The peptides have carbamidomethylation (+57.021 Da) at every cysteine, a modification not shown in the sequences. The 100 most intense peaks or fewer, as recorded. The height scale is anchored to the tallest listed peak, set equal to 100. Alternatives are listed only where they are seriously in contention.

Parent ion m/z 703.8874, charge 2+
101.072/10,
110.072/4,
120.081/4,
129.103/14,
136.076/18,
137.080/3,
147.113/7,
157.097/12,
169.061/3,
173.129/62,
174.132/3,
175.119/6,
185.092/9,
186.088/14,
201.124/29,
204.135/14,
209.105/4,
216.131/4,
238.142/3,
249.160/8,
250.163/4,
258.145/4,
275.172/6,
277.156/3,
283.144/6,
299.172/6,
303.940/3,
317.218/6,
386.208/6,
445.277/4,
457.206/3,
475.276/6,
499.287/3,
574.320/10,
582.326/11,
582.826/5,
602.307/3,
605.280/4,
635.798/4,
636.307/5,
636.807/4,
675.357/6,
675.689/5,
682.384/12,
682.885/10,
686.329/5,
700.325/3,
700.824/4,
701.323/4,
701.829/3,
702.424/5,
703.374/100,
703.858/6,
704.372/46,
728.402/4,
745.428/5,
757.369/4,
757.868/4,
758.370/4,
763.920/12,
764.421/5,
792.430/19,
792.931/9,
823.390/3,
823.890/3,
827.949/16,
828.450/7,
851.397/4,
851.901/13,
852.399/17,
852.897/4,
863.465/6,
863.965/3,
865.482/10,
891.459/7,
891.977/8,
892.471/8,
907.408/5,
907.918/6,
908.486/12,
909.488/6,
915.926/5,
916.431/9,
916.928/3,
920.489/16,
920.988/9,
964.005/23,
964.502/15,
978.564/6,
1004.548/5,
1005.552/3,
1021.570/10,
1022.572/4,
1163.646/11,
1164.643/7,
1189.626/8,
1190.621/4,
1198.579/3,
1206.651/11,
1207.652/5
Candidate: TVGQLYK[+43.0058]EQLGK [probable, 90%]
Elemental formula: C62H103N17O20; Share of listed intensity explained: 31%; Cleavages seen: 10 of 11; Source protein: Myosin-11 (Myh11, O08638); Residues: 652-663
Peak annotations:
y(1)	147.113
y(2)	204.135
y(3)	317.218
y(4)	445.277
y(5)	574.320
y(6)	745.428
y(7)	908.486
y(8)	1021.570
y(10)	1206.651
b(2)	201.124
b(3)	258.145
b(4)	386.208
b(5)	499.287
y(1)-H2O	129.103
y(7)-NH3	891.459
y(8)-NH3	1004.548
y(10)-NH3	1189.626
a(2)	173.129
int. GQL	299.172
Q immonium	101.072
Y immonium	136.076
Y immonium M+1	137.080
a(2) M+1	174.132
y(7) M+1	909.488
y(8)-NH3 M+1	1005.552
y(8) M+1	1022.572
y(10)-NH3 M+1	1190.621
y(10) M+1	1207.652

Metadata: Taxon: Mus musculus. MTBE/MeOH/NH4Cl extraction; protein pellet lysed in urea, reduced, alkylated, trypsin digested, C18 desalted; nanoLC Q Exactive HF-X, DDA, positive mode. The sample: genotype: wild type; health: healthy. The digesting enzyme was trypsin. Instrument and fragmentation method: Q Exactive HF-X, HCD.